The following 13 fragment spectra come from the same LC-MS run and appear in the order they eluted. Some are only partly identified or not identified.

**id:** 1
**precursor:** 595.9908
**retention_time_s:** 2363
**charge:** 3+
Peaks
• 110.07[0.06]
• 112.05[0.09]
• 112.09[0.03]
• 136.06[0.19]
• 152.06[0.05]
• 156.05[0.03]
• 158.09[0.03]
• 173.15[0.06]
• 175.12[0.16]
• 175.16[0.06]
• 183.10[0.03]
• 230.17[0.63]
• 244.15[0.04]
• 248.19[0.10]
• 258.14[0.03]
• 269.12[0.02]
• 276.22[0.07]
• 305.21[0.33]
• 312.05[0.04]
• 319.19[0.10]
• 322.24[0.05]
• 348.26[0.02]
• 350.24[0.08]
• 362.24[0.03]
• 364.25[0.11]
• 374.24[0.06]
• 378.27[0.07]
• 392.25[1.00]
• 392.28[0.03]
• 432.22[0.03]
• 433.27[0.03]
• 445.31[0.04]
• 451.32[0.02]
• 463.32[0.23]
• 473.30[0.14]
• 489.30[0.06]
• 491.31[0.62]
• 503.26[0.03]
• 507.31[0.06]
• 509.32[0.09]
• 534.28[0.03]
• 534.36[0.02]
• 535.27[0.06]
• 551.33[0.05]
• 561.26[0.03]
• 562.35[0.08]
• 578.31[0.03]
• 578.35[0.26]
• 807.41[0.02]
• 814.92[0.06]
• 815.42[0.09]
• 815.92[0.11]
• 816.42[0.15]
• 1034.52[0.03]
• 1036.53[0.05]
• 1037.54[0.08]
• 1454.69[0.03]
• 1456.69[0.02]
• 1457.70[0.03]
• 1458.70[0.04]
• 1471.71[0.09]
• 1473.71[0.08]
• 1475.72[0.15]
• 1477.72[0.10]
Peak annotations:
112.09 Imm-R-NH3
158.09 y_1-NH3
175.12 y_1
305.21 tag ion
432.22 y_3
433.27 b_1
561.26 y_4
ID: (+304.21)-QGSSK(+304.21)EEQER
Estimated confidence: 0.90
Could also be: none in contention
Share of listed intensity explained: 10%
Backbone bonds with an ion: 4 of 9
Protein match: Nucleolar protein 14 (NOP14, P78316)
Protein's organism: Homo sapiens
Measured neutral mass: 1784.951 Da
Stretches of unproven order: G2-E6, Q8-E9

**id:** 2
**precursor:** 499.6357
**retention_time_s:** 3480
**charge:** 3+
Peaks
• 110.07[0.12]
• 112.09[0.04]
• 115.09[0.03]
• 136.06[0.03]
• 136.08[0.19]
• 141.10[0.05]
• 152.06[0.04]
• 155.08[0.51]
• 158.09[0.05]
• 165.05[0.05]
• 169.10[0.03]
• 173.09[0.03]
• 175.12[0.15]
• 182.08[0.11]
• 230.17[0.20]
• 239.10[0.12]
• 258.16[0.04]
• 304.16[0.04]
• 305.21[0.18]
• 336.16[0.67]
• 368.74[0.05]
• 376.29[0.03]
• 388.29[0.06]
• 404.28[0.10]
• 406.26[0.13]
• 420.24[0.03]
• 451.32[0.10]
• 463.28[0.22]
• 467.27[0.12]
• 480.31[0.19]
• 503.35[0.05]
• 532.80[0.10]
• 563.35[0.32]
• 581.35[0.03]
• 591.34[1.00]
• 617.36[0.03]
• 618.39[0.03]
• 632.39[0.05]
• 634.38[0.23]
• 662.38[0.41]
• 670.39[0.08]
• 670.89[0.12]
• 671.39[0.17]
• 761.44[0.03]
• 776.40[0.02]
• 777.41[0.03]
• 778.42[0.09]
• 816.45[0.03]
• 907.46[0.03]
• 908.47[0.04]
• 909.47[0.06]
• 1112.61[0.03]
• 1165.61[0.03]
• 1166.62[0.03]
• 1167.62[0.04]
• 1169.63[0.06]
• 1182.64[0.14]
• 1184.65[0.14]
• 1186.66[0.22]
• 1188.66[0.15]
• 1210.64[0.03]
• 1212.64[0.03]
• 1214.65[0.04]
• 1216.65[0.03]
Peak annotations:
112.09 Imm-R-NH3
305.21 tag ion
368.74 y_3^2
376.29 a_1
404.28 b_1
451.32 y_1
503.35 b_2
632.39 b_3
761.44 b_4
ID: (+304.21)-VVEEERK(+304.21)
Estimated confidence: 0.90
Could also be: none in contention
Share of listed intensity explained: 8%
Backbone bonds with an ion: 5 of 6
Protein match: Coiled-coil domain-containing protein 91 (CCDC91, Q7Z6B0)
Protein's organism: Homo sapiens
Measured neutral mass: 1495.885 Da
Stretches of unproven order: E5-R6

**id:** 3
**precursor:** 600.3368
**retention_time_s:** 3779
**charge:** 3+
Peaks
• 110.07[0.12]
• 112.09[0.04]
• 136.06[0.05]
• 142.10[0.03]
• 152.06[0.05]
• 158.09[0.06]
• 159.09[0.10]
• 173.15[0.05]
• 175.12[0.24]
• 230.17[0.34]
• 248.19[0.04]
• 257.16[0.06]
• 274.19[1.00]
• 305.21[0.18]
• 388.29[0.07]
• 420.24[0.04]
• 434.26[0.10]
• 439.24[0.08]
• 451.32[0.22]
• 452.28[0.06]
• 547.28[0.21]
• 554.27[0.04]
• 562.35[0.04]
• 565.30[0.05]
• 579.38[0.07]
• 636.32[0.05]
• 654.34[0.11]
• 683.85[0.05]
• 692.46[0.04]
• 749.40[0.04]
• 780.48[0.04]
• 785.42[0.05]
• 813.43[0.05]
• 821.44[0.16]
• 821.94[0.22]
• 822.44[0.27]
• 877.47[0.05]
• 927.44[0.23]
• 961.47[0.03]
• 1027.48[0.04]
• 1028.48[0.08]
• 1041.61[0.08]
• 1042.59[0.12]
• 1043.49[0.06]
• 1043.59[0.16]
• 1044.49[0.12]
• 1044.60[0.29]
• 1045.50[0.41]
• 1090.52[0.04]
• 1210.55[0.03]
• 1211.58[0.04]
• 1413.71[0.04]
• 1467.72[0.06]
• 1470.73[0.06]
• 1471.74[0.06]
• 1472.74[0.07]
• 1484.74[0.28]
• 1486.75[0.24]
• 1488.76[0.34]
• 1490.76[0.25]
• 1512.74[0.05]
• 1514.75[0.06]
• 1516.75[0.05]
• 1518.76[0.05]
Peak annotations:
112.09 Imm-R-NH3
305.21 tag ion
434.26 b_1
451.32 y_1
547.28 b_2-H2O
554.27 b_6^2
562.35 y_2-NH3
565.30 b_2
579.38 y_2
692.46 y_3
961.47 b_5-NH3
1090.52 b_6-NH3
ID: (+304.21)-EMQREEIQK(+304.21)
Estimated confidence: 0.90
Could also be: none in contention
Share of listed intensity explained: 14%
Backbone bonds with an ion: 5 of 8
Protein match: Golgin subfamily A member 5 (GOLGA5, Q8TBA6)
Protein's organism: Homo sapiens
Measured neutral mass: 1797.989 Da
Stretches of unproven order: Q3-E6

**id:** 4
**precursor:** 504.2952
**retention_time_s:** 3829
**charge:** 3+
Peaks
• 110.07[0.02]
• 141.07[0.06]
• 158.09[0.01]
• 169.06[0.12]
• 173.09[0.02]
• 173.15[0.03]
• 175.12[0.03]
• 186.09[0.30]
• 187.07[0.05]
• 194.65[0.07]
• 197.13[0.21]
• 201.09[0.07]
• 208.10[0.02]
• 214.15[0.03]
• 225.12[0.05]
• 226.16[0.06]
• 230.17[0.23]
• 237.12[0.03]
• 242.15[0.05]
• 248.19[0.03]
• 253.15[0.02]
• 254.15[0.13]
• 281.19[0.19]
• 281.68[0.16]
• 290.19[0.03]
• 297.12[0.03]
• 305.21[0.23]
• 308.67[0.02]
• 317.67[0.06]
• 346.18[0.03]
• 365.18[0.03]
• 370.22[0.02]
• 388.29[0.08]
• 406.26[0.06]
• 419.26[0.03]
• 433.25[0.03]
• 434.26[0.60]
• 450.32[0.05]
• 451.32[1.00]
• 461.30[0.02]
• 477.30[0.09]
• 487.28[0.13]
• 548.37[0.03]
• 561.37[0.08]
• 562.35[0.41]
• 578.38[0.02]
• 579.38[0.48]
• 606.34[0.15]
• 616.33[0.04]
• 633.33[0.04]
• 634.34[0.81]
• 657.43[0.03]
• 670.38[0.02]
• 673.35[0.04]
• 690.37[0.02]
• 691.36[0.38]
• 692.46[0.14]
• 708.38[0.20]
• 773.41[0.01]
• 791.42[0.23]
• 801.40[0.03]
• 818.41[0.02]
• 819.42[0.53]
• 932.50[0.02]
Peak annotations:
158.09 internal-GQ-CO
169.06 internal-EG-H2O
173.09 internal-AE-CO
186.09 internal-GQ
187.07 internal-EG
201.09 internal-AE
214.15 internal-QL-CO
226.16 y_1^2
242.15 internal-QL
281.68 y_2-NH3^2
290.19 y_2^2
305.21 tag ion
406.26 a_1
434.26 b_1
451.32 y_1
477.30 a_2
487.28 b_2-H2O
561.37 y_2-H2O
562.35 y_2-NH3
579.38 y_2
606.34 a_3
616.33 b_3-H2O
634.34 b_3
673.35 b_4-H2O
691.36 b_4
692.46 y_3
791.42 a_5
801.40 b_5-H2O
819.42 b_5
932.50 b_6
ID: (+304.21)-EAEGQLQK(+304.21)
Estimated confidence: 0.99
Could also be: none in contention
Share of listed intensity explained: 77%
Backbone bonds with an ion: 6 of 7
Protein match: Plectin (PLEC, Q15149)
Protein's organism: Homo sapiens
Measured neutral mass: 1509.864 Da
Stretches of unproven order: A2-E3

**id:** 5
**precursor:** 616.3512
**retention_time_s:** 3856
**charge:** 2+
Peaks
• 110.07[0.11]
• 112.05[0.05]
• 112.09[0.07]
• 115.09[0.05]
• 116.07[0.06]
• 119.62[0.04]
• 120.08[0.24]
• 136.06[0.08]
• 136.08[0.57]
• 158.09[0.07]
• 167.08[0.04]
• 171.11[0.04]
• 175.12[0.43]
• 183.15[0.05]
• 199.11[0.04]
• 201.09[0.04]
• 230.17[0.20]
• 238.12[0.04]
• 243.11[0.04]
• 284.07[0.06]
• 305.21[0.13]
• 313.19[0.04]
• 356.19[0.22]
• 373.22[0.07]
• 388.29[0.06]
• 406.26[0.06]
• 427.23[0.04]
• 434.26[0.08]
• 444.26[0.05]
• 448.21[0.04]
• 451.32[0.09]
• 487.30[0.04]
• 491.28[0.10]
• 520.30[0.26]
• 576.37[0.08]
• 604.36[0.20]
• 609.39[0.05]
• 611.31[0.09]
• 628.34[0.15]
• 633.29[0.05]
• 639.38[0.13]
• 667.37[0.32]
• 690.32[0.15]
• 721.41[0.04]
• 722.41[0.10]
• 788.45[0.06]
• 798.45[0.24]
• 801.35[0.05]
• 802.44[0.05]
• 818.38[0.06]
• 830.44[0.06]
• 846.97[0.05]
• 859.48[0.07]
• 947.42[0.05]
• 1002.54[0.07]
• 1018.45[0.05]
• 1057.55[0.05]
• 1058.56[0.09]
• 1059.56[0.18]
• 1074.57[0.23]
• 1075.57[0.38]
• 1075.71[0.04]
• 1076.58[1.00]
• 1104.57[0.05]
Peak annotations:
112.09 Imm-R-NH3
158.09 y_1-NH3
175.12 y_1
305.21 tag ion
356.19 y_3-NH3
373.22 y_3
406.26 a_1
427.23 y_4-NH3
434.26 b_1
444.26 y_4
491.28 b_2
576.37 a_3
604.36 b_3
611.31 y_6-NH3
628.34 y_6
788.45 b_5
798.45 y_8
859.48 b_6
ID: (+304.21)-EGLPSAPTR
Estimated confidence: 0.99
Could also be: none in contention
Share of listed intensity explained: 28%
Backbone bonds with an ion: 6 of 8
Protein match: Immunoglobulin superfamily DCC subclass member 4 (IGDCC4, Q8TDY8)
Protein's organism: Homo sapiens
Measured neutral mass: 1230.688 Da
Stretches of unproven order: P4-S5, P7-T8
Likely co-fragmented peptide: (+304.21)-TNFYAEQGGQASDR [z=3] - y_4 448.21, b_2 520.30, y_6 633.29, b_3 667.37, y_7 690.32, y_8 818.38, b_4 830.44, y_9 947.42, y_10 1018.45

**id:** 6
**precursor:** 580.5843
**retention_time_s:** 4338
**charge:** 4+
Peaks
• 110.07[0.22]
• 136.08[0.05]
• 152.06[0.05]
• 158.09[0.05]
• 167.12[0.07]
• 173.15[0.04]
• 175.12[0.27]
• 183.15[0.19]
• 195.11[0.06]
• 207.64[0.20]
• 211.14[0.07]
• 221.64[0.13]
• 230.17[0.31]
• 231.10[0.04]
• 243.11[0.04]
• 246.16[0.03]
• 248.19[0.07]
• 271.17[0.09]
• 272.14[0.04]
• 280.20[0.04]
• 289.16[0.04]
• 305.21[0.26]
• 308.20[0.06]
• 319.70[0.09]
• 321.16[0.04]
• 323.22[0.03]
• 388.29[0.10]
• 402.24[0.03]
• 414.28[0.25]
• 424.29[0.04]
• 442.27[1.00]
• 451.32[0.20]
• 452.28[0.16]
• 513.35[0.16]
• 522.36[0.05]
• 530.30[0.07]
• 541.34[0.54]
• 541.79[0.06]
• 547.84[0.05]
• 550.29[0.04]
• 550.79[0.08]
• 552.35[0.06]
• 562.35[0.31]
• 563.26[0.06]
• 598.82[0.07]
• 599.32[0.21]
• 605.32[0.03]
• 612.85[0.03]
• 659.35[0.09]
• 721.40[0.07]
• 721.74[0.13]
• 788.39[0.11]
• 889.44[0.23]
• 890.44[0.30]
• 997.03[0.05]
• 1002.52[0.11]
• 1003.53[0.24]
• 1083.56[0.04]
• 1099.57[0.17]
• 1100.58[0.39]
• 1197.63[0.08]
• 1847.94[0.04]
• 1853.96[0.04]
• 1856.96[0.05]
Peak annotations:
158.09 y_1-NH3
175.12 y_1
305.21 tag ion
547.84 b_4^2
ID: (+304.21)-K(+304.21)LEDEC(+57.02)SELK(+304.21)R
Estimated confidence: 0.60
Could also be: other (0.40)
Measured neutral mass: 2318.308 Da
Likely co-fragmented peptide: (+304.21)-HVPPLTEEQLNR [z=3] - y_2 289.16, y_3 402.24, y_4 530.30, b_2 541.34, y_5 659.35, y_6 788.39, y_7 889.44, y_8 1002.52, y_9 1099.57

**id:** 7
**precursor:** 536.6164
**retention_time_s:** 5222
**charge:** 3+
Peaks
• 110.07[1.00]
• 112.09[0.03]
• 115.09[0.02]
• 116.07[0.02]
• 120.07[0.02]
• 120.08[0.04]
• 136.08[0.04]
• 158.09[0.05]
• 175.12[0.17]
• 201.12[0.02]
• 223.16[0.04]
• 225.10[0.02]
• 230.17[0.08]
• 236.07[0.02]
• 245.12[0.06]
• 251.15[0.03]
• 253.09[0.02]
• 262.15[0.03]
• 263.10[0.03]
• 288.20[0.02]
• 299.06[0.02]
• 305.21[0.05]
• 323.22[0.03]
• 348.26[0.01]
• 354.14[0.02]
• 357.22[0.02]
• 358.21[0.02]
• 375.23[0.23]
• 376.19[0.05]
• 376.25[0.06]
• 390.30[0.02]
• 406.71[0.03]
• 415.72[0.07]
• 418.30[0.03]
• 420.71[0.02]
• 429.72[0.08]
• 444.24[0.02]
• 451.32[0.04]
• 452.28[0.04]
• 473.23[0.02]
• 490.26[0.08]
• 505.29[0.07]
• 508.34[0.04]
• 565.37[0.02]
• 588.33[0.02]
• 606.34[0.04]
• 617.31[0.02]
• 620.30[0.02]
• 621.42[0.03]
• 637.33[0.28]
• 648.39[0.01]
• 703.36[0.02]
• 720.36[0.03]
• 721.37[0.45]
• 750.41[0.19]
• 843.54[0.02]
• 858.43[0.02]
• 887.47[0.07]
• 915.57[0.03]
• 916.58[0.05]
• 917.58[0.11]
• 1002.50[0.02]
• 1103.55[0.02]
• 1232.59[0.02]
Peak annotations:
110.07 Imm-H
112.09 Imm-R-NH3
120.08 Imm-F
158.09 y_1-NH3
175.12 y_1
201.12 internal-LS
223.16 internal-HL-CO
225.10 internal-DH-CO
245.12 y_2-NH3
251.15 internal-HL
253.09 internal-DH
262.15 y_2
263.10 internal-FD
305.21 tag ion
348.26 a_1
354.14 internal-TDH
357.22 y_3-H2O
358.21 y_3-NH3
375.23 y_3
376.19 internal-LFD
376.25 b_1
420.71 b_5-H2O^2
429.72 b_5^2
444.24 y_7^2
473.23 y_4-NH3
490.26 y_4
505.29 b_2
588.33 b_3-H2O
606.34 b_3
617.31 b_8^2
620.30 y_5-NH3
637.33 y_5
703.36 b_4-H2O
721.37 b_4
750.41 y_6
858.43 b_5
887.47 y_7
1002.50 y_8
1103.55 y_9
1232.59 y_10
ID: (+304.21)-AETDHLFDLSR
Estimated confidence: 0.99
Could also be: none in contention
Share of listed intensity explained: 80%
Backbone bonds with an ion: 10 of 10
Protein match: DNA methyltransferase 1-associated protein 1 (DMAP1, Q9NPF5)
Protein's organism: Homo sapiens
Measured neutral mass: 1606.827 Da
Stretches of unproven order: none

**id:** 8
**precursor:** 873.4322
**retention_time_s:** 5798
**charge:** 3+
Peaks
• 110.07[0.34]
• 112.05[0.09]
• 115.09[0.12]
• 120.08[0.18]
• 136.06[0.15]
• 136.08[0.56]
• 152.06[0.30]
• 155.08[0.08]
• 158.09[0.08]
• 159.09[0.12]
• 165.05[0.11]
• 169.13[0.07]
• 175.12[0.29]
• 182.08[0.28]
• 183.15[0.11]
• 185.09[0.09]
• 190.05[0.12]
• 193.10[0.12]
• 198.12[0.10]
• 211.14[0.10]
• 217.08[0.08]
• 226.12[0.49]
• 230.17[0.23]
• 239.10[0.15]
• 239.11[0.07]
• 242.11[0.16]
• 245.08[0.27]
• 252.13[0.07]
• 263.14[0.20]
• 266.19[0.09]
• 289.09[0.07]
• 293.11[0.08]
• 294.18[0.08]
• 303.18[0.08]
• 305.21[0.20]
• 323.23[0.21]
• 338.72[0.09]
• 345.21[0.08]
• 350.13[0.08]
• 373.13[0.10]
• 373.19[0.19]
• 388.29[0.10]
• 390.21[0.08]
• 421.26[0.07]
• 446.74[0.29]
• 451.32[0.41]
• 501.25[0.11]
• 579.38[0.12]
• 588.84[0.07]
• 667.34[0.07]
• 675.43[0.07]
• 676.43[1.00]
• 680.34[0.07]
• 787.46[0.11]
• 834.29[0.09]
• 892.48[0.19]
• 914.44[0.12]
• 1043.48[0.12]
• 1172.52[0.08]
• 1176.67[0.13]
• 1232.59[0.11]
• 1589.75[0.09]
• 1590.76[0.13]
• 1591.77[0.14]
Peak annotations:
120.08 Imm-F
136.08 Imm-Y
158.09 y_1-NH3
159.09 Imm-W
175.12 y_1
303.18 y_3
305.21 tag ion
446.74 b_5^2
680.34 y_6
892.48 b_5
914.44 y_8
1043.48 y_9
1172.52 y_10
ID: (+304.21)-RQSTDLPTGWEEAYTFEGAR
Estimated confidence: 0.90
Could also be: none in contention
Share of listed intensity explained: 23%
Backbone bonds with an ion: 7 of 19
Protein match: Pleckstrin homology domain-containing family A member 5 (PLEKHA5, Q9HAU0)
Protein's organism: Homo sapiens
Measured neutral mass: 2617.275 Da
Stretches of unproven order: R1-D5, L6-W10, A13-Y14, T15-E17, G18-A19

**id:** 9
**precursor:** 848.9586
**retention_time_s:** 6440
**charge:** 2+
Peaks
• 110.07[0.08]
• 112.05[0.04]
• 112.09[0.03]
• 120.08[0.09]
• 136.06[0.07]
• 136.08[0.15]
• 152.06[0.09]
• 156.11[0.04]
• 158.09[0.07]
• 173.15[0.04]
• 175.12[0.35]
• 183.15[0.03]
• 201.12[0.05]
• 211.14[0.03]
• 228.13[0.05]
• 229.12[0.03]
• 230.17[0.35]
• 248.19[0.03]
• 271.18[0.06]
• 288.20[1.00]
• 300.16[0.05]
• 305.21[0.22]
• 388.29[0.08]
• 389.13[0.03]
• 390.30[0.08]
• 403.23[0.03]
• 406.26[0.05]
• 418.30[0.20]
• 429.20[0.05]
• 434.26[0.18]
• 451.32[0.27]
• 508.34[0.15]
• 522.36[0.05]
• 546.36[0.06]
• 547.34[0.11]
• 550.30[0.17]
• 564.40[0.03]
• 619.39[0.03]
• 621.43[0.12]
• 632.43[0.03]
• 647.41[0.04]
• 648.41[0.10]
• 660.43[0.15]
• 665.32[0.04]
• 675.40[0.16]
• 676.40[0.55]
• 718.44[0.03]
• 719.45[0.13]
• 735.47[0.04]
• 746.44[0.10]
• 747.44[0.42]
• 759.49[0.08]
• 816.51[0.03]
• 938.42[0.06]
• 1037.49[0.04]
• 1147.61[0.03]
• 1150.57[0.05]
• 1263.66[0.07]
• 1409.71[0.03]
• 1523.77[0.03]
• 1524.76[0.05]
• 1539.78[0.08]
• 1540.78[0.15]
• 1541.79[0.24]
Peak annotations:
112.09 Imm-R-NH3
120.08 Imm-F
158.09 y_1-NH3
175.12 y_1
271.18 y_2-NH3
288.20 y_2
305.21 tag ion
389.13 internal-GSED
403.23 y_3
406.26 a_1
434.26 b_1
547.34 b_2
550.30 y_4
632.43 a_3
660.43 b_3
665.32 y_5
759.49 b_4
816.51 b_5
938.42 y_8
1037.49 y_9
1147.61 b_8
1150.57 y_10
1263.66 y_11
1409.71 b_10
ID: (+304.21)-ELLVGSEDFDIR
Estimated confidence: 0.99
Could also be: none in contention
Share of listed intensity explained: 41%
Backbone bonds with an ion: 10 of 11
Protein match: BBSome complex member BBS2 (BBS2, Q9BXC9)
Protein's organism: Homo sapiens
Measured neutral mass: 1695.903 Da
Stretches of unproven order: S6-E7

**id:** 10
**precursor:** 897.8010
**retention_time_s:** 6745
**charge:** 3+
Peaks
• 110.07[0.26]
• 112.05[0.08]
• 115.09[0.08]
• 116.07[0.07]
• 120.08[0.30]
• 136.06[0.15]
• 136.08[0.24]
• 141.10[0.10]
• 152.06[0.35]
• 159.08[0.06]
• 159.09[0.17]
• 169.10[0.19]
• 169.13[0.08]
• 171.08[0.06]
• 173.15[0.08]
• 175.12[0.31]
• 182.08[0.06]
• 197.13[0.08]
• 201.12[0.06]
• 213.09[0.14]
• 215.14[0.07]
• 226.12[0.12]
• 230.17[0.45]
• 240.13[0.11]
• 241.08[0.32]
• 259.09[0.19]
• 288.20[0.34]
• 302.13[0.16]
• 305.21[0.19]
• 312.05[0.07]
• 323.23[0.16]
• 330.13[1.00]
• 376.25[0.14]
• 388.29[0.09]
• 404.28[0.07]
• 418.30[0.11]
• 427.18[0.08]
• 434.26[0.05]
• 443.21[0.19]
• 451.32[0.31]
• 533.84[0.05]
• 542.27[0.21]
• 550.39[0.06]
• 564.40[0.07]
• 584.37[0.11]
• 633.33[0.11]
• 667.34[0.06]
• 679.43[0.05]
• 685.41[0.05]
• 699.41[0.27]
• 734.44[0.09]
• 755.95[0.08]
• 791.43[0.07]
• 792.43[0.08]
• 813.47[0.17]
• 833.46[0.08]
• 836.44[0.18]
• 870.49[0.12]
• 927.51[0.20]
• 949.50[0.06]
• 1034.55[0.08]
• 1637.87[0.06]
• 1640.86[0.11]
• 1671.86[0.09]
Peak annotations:
116.07 a_1
120.08 Imm-F
136.08 Imm-Y
175.12 y_1
240.13 internal-PAA
241.08 b_2-H2O
259.09 b_2
302.13 a_3
305.21 tag ion
330.13 b_3
443.21 b_4
542.27 y_4
836.44 y_11^2
1671.86 y_11
ID: (+42.01)-TDALLPAAPQPLEK(+304.21)ENDGYFR
Estimated confidence: 0.90
Could also be: none in contention
Share of listed intensity explained: 37%
Backbone bonds with an ion: 6 of 20
Protein match: Rhophilin-2 (RHPN2, Q8IUC4)
Protein's organism: Homo sapiens
Measured neutral mass: 2690.381 Da
Stretches of unproven order: T1-D2, L5-Q10, P11-D17, G18-F20

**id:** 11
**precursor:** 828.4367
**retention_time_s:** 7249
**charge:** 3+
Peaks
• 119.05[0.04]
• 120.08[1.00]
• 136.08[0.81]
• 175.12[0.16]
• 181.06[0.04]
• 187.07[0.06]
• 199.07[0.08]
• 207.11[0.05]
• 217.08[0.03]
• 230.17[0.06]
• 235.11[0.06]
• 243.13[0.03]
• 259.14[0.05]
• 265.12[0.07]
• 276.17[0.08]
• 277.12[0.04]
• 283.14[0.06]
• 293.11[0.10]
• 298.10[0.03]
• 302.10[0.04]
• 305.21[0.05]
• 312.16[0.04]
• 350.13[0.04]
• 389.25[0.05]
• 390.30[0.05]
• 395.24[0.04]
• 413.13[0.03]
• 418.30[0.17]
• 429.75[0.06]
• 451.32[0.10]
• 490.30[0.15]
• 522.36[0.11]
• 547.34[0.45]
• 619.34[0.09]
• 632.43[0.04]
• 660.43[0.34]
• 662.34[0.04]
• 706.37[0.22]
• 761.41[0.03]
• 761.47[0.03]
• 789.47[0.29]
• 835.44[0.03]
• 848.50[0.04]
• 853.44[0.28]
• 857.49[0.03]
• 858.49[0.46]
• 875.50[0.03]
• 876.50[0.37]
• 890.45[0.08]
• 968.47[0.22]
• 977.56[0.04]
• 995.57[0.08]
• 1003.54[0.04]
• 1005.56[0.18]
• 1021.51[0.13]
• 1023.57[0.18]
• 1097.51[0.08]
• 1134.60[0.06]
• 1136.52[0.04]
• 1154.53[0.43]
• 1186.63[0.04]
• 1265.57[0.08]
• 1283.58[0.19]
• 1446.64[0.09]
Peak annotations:
120.08 Imm-F
136.08 Imm-Y
305.21 tag ion
451.32 y_1
490.30 b_2
522.36 y_2
662.34 b_4
761.41 b_5
853.44 y_11-NH3^2
890.45 b_6
1003.54 b_7
1186.63 y_7-NH3
ID: (+304.21)-NADGVELYNEIEFYAK(+304.21)
Estimated confidence: 0.90
Could also be: none in contention
Share of listed intensity explained: 32%
Backbone bonds with an ion: 7 of 15
Measured neutral mass: 2482.288 Da
Stretches of unproven order: N1-A2, D3-G4, Y8-Y14

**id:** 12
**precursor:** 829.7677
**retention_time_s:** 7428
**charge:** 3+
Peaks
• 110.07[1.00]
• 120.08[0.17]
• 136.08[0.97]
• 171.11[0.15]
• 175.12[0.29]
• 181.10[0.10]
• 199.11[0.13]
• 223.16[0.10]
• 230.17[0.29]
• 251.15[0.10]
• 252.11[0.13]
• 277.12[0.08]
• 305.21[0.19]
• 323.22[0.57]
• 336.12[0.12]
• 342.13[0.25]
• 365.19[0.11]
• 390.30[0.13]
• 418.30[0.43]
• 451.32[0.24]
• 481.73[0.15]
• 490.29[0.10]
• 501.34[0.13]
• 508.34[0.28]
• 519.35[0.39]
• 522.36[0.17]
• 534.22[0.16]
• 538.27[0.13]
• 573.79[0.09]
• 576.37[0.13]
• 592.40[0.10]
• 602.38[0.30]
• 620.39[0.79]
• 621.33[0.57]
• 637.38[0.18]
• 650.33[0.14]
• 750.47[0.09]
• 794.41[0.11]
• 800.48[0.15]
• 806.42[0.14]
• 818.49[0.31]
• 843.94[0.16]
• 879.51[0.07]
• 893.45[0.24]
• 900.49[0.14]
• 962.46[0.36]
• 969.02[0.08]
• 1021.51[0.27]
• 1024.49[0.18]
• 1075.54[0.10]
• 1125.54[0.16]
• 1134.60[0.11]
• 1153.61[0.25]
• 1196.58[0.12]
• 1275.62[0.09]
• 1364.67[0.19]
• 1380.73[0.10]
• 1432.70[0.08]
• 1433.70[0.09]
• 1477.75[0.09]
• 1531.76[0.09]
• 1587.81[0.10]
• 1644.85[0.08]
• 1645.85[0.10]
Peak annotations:
136.08 Imm-Y
305.21 tag ion
342.13 internal-PED
451.32 y_1
490.29 b_2
508.34 y_2
621.33 b_3
637.38 y_3
750.47 y_4
879.51 y_5
962.46 b_6
1075.54 b_7
1275.62 b_9
ID: (+304.21)-NAMPEDIAEYAVEIEGK(+304.21)
Estimated confidence: 0.99
Could also be: none in contention
Share of listed intensity explained: 26%
Backbone bonds with an ion: 10 of 16
Protein match: Titin (TTN, Q8WZ42)
Protein's organism: Homo sapiens
Measured neutral mass: 2486.281 Da
Stretches of unproven order: N1-A2, P4-D6, A8-E9, Y10-V12

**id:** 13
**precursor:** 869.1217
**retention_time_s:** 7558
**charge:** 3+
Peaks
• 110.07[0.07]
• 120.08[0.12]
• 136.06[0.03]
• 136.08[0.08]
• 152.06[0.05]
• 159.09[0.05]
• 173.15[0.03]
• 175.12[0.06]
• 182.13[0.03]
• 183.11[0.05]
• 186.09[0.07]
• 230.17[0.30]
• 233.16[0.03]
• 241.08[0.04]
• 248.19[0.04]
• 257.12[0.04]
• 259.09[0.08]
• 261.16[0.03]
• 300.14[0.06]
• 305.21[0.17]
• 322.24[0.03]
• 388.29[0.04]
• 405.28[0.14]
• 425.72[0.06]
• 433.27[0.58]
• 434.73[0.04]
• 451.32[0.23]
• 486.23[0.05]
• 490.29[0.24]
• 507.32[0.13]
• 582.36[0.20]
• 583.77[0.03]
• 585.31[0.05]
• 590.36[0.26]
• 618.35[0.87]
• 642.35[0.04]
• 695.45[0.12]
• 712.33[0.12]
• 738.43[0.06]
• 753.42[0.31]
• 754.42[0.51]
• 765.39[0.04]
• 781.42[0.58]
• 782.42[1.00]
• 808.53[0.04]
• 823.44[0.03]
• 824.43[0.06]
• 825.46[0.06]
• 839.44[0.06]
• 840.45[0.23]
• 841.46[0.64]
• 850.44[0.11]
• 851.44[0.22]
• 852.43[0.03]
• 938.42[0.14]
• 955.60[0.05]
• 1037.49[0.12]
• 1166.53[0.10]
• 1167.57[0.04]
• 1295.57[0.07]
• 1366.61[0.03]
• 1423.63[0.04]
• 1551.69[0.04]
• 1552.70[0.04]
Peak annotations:
120.08 Imm-F
305.21 tag ion
451.32 y_1
486.23 b_4
582.36 y_2
583.77 b_10^2
695.45 y_3
712.33 b_6
808.53 y_4
825.46 y_12-H2O^2
938.42 b_8
955.60 y_5
1037.49 b_9
1166.53 b_10
1295.57 b_11
1366.61 b_12
1423.63 b_13
1551.69 b_14
1552.70 b_14 13C
ID: (+42.01)-ASERPEPEVEEAGQVFLLMK(+304.21)
Estimated confidence: 0.99
Could also be: none in contention
Share of listed intensity explained: 19%
Backbone bonds with an ion: 14 of 19
Protein match: KICSTOR complex protein SZT2 (SZT2, Q5T011)
Protein's organism: Homo sapiens
Measured neutral mass: 2604.343 Da
Stretches of unproven order: A1-R4, P5-E6, P7-E8

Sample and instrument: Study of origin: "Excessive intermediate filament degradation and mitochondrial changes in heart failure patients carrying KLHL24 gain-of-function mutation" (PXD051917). The sample material stems from Homo sapiens. Proteins were subjected to digestion with trypsin. Run on Orbitrap Exploris 480, fragmented with HCD.